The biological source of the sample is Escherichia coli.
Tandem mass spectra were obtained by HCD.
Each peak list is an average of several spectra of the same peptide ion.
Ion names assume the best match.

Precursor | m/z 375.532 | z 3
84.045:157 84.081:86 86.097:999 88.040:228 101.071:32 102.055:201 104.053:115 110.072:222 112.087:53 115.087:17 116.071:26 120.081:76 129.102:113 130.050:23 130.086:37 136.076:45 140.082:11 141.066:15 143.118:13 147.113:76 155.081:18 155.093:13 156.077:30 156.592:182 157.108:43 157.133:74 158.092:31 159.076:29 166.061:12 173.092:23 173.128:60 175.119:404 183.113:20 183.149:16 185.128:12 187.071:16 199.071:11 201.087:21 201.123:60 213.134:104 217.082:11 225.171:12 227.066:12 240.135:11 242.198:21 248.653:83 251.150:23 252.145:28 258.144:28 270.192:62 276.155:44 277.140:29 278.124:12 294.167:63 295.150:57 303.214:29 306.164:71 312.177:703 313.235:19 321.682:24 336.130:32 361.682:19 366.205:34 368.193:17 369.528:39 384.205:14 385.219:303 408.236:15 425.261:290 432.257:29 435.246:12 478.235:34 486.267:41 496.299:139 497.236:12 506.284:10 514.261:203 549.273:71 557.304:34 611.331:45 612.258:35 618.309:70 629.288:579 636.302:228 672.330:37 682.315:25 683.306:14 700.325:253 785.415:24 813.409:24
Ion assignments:
175.119 y1
312.177 y2
156.592 y2^2
425.261 y3
213.134 y3^2
496.299 y4
248.653 y4^2
611.331 y5
306.164 y5^2
270.192 b2
385.219 b3
514.261 b4
629.288 b5
700.325 b6
813.409 b7
157.108 y1-18
158.092 y1-17
294.167 y2-18
295.150 y2-17
408.236 y3-17
361.682 y6-18^2
368.193 b3-17
497.236 b4-17
612.258 b5-17
682.315 b6-18
242.198 a2
486.267 a4
672.330 a6
785.415 a7
369.528 prec-18^3
157.133 int. AI-28
159.076 int. DA-28
185.128 int. AI
187.071 int. DA
251.150 int. IH
84.045 E-18 immonium
86.097 L/I immonium
88.040 D immonium
102.055 E immonium
110.072 H immonium
112.087 R-17 immonium
Top candidate: RIDEDAIHR
ID confidence: firm, 99%
Mods: none
Molecular formula: C46H77N17O16
Cleavages seen: 7 of 8
Order not fixed by the main ion series: R1-I2